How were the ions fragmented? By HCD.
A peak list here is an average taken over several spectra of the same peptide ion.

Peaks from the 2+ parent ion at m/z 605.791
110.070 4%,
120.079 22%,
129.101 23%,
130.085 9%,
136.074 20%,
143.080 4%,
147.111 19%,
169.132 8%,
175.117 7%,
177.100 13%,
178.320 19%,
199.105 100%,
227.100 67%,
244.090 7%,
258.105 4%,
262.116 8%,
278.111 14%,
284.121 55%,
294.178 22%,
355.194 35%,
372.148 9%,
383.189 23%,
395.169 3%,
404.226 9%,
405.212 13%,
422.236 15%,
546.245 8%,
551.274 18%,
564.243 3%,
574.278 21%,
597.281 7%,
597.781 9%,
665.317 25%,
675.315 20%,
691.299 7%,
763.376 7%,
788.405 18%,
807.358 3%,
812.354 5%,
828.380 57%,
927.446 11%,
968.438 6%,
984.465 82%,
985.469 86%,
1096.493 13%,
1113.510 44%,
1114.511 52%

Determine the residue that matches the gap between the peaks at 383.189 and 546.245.
The gap equals 163.056 and corresponds to tyrosine (Y), which has a residue mass of 163.063.

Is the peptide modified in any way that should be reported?
No.

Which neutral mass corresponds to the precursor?
The neutral mass is 1209.567 Da, from (m/z − 1.00728) × 2.

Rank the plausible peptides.
PEGVYNEQFK (0.99)

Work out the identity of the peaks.
120.079 (immonium F); 129.101 (y1-H2O); 130.085 (y1-NH3); 136.074 (immonium Y); 147.111 (y1); 199.105 (a2); 227.100 (b2); 244.090 (int NE); 258.105 (int EQ); 278.111 (int YN); 284.121 (b3); 294.178 (y2); 355.194 (a4); 372.148 (int NEQ); 383.189 (b4); 404.226 (y3-H2O); 405.212 (y3-NH3); 422.236 (y3); 546.245 (b5); 551.274 (y4); 665.317 (y5); 828.380 (y6); 927.446 (y7); 984.465 (y8); 985.469 (y8 13C); 1113.510 (y9); 1114.511 (y9 13C)

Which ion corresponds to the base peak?
Identity of m/z 199.105: a2 - the first 2 residues (PE), charge 1+, minus CO.